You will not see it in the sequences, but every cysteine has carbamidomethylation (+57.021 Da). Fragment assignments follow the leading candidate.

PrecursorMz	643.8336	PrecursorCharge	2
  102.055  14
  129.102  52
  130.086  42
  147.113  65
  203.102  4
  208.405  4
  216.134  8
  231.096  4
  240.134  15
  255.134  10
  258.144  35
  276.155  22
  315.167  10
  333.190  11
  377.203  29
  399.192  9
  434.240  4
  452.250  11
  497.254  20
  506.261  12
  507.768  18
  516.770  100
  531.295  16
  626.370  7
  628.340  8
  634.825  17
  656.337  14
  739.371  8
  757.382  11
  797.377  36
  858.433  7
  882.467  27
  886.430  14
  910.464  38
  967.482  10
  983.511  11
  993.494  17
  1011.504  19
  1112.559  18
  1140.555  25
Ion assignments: [(516.77, "y9 2+"), (147.11, "y1"), (129.10, "y1-H2O"), (130.09, "y1-NH3"), (910.46, "b8"), (797.38, "b7"), (258.14, "y2-H2O"), (377.20, "y3"), (882.47, "a8"), (1140.56, "b10"), (276.16, "y2"), (497.25, "b9-H2O 2+"), (1011.50, "b9"), (1112.56, "a10"), (507.77, "y9-H2O 2+"), (634.83, "precursor-H2O 2+"), (993.49, "b9-H2O"), (102.06, "imm E"), (506.26, "b9 2+"), (983.51, "a9"), (452.25, "y8 2+"), (255.13, "b2"), (399.19, "b7 2+"), (231.10, "TE internal"), (203.10, "TE-CO internal")]
ID: [+26.0157]-LDEREAGITEK, fairly confident, 85%
Bond coverage: 6 of 10; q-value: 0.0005; Source protein: Triosephosphate isomerase (TPI1, P60174); Location: 132-142; Protein's organism: Homo sapiens; Residues the ladder does not order: L1-D2, R4-G7

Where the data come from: Organism(s): Homo sapiens. Sample conditions: run type: fraction series; material: kidney cortex biopsy, pooled; fraction: gel slice 19. Enzyme used for proteolysis: trypsin. Measurements were performed with Q Exactive HF as the instrument.